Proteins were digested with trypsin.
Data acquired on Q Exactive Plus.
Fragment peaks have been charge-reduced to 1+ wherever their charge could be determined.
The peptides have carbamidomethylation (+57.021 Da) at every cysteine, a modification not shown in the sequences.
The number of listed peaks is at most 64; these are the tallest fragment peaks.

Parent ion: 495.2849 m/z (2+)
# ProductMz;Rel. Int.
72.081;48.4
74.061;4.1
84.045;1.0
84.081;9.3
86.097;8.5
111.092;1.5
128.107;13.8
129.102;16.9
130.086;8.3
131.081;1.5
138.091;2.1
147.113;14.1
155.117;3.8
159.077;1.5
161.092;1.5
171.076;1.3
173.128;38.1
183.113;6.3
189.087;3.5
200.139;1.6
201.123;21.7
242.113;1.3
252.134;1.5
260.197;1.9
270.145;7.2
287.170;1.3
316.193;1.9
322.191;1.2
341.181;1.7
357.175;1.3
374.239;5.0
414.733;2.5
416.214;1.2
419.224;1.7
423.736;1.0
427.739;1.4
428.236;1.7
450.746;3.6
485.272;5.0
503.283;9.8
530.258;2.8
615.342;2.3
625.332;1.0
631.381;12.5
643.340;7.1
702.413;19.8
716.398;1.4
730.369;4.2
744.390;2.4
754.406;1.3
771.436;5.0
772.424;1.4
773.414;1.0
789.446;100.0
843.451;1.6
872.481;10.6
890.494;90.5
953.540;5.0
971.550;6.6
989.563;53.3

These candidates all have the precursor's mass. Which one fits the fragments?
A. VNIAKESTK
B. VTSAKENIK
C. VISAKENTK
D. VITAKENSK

Answer: B, VTSAKENIK. How many b and y ions does each candidate match? 3 for A, 12 for B, 3 for C and 3 for D.

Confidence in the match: 0.99
What each peak is: 147.113: y1; 260.197: y2; 374.239: y3; 503.283: y4; 631.381: y5; 316.193: y5(2+); 702.413: y6; 789.446: y7; 890.494: y8; 201.123: b2; 730.369: b7; 843.451: b8; 129.102: y1-18; 130.086: y1-17; 485.272: y4-18; 771.436: y7-18; 772.424: y7-17; 872.481: y8-18; 183.113: b2-18; 270.145: b3-18; 341.181: b4-18; 357.175: b7-17(2+); 173.128: a2; 989.563: prec; 131.081: SA-28 internal; 159.077: SA internal; 161.092: TS-28 internal; 171.076: TS-18 internal; 189.087: TS internal; 200.139: AK internal; 287.170: SAK internal; 416.214: SAKE internal; 72.081: immonium V; 74.061: immonium T; 84.045: immonium E-18; 84.081: immonium K-17; 86.097: immonium L/I